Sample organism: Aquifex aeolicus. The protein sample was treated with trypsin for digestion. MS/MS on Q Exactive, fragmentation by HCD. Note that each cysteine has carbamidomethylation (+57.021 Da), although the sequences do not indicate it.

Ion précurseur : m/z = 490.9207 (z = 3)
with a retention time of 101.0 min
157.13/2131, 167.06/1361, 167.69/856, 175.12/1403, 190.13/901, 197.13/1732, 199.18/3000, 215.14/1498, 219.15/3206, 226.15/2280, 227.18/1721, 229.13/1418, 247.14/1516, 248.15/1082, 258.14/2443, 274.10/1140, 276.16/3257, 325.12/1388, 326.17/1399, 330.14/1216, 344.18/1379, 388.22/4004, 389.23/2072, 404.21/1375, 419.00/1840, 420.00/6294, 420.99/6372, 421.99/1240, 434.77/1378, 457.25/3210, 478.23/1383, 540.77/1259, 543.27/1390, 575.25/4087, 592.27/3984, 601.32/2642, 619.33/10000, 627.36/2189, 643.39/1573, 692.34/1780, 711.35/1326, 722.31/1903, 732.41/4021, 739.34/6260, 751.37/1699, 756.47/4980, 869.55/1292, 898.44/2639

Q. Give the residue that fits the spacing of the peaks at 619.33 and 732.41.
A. The distance between the peaks is 113.08, which fits the residue mass of leucine or isoleucine (L/I), 113.08.

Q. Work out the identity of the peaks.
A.
  258.14 y2-H2O
  276.16 y2
  326.17 internal LET-H2O
  344.18 internal LET
  389.23 y3
  478.23 b4
  575.25 b5-NH3
  592.27 b5
  601.32 y5-H2O
  619.33 y5
  722.31 b6-NH3
  732.41 y6
  739.34 b6

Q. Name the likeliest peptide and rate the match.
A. KYGENFLETLEK
Probability correct: 0.99
Other candidates: none in contention